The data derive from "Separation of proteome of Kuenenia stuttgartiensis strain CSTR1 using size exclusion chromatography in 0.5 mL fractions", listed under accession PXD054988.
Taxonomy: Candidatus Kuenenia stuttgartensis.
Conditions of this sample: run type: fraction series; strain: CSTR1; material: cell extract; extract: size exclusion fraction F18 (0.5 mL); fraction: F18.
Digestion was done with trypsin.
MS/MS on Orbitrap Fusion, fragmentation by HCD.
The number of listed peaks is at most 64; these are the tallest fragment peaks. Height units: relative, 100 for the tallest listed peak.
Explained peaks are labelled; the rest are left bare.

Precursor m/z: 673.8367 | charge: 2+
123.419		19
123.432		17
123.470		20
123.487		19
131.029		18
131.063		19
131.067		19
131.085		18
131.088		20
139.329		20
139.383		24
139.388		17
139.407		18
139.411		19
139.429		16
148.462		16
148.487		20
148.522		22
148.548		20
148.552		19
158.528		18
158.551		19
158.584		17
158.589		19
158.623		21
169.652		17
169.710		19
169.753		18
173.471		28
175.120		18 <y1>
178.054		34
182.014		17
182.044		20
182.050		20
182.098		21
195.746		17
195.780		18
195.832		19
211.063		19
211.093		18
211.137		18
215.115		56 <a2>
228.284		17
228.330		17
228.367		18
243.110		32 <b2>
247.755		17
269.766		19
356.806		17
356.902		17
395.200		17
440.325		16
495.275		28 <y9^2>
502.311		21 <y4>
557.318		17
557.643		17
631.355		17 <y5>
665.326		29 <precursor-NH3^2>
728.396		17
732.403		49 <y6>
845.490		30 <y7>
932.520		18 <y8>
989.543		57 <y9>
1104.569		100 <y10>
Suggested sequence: [Carbamidomethyl]-NADGSLTEAQKR, probability 0.70 / other, probability 0.30